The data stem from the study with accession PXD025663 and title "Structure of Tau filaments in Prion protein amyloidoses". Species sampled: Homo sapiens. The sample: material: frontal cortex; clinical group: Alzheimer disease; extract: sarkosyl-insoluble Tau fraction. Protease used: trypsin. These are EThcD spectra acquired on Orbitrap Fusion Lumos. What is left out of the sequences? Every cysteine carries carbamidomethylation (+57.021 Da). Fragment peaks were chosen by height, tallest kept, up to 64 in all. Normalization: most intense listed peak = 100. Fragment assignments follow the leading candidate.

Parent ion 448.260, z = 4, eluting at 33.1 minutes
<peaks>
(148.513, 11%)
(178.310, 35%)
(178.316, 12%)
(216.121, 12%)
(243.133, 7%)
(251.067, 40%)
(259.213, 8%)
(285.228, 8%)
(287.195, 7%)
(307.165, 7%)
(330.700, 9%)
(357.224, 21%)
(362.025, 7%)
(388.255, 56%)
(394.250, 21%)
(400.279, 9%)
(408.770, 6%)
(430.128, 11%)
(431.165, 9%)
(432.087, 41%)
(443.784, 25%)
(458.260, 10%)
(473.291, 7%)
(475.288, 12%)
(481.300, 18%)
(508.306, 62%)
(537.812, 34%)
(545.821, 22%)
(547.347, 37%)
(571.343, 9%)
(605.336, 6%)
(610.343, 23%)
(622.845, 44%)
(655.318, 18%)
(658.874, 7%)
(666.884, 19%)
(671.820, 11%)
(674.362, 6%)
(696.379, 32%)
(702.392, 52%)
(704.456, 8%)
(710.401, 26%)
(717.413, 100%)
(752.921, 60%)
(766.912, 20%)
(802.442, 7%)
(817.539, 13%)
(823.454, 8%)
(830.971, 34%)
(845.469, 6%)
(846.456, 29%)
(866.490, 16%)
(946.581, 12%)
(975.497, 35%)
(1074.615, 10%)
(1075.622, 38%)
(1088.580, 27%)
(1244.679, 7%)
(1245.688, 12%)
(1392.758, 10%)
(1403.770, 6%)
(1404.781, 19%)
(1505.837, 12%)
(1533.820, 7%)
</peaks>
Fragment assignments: 243.133 (int. IE), 259.213 (c2), 287.195 (z2), 388.255 (c3), 400.279 (z3), 408.770 (z6^2), 458.260 (b4), 473.291 (z7^2), 475.288 (c4), 481.300 (y7^2), 537.812 (z8^2), 545.821 (y8^2), 547.347 (z4), 571.343 (b5), 610.343 (y9^2), 622.845 (c10^2), 658.874 (z10^2), 666.884 (y10^2), 696.379 (c11^2), 702.392 (z11^2), 704.456 (z5+H), 710.401 (y11^2), 717.413 (c6), 752.921 (c12^2), 766.912 (z12^2), 817.539 (z6+H), 823.454 (z13^2), 830.971 (c13^2), 846.456 (c7), 946.581 (z7+H), 975.497 (c8), 1074.615 (z8), 1075.622 (z8+H), 1088.580 (c9), 1244.679 (c10), 1403.770 (z11), 1404.781 (z11+H), 1533.820 (z12+H)
Putative IDs:
* KIESLEEEIRFLRK (prob. 0.99)
Formula: C80H136N22O24; Matched intensity: 67%; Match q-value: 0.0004; From protein: Glial fibrillary acidic protein (GFAP, P14136); Location: 189-202; Species: Homo sapiens; Neutral mass: 1789.011 Da